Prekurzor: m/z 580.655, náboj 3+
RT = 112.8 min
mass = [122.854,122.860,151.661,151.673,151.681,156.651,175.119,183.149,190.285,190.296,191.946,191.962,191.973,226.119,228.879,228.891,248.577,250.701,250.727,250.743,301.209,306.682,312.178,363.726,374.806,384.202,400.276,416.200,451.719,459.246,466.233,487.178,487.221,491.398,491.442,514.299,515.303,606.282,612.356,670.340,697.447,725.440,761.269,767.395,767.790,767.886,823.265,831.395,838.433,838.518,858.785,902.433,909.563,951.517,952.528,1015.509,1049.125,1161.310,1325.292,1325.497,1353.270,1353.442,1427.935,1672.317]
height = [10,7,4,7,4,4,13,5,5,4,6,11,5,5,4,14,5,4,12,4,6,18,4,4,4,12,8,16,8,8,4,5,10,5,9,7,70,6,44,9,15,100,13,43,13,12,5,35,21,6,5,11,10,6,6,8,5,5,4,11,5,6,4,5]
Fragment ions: 175.119 -> y1 +R, 312.178 -> y2 +H, 459.246 -> y3 +F, 606.282 -> y4 +M[Oxidation], 831.395 -> y6 +PQ, 416.200 -> y6²⁺, 902.433 -> y7 +A, 451.719 -> y7²⁺, 1015.509 -> y8 +I, 301.209 -> b1 +[TMT6plex]-A, 400.276 -> b2 +V, 515.303 -> b3 +D, 612.356 -> b4 +P, 725.440 -> b5 +L, 838.518 -> b6 +I, 909.563 -> b7 +A, 670.340 -> y5-CH4SO, 767.395 -> y6-CH4SO, 384.202 -> y6-CH4SO²⁺, 838.433 -> y7-CH4SO, 951.517 -> y8-CH4SO, 697.447 -> a5, 226.119 -> int PQ, 952.528 -> y8-CH4SO+i
Candidate: [TMT6plex]-AVDPLIAPQM[Oxidation]FHR
Assignment confidence: very high, 99%
PTMs: a TMT 6/10/11-plex tag on the N-terminus and oxidation on M10
Elemental formula: C76[13C]4H127N20[15N]O20S
Intensity explained: 63%
Bonds covered: 11 of 12
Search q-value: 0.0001
Observed mass: 1738.943 Da

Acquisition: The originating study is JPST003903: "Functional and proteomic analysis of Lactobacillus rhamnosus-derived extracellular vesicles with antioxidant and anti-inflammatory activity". Sampled organism(s): Lacticaseibacillus rhamnosus. Conditions of this sample: strain: BS-Pro-8 (KCTC 15876BP); material: bacterial vesicles (extracellular vesicles and cell-derived vesicles, pooled); method: TMT 6-plex, nano-LC C18, Orbitrap Exploris 480; tmt channels: extracellular vesicles and cell-derived vesicles. The proteins had been digested by trypsin. The method of fragmentation was HCD.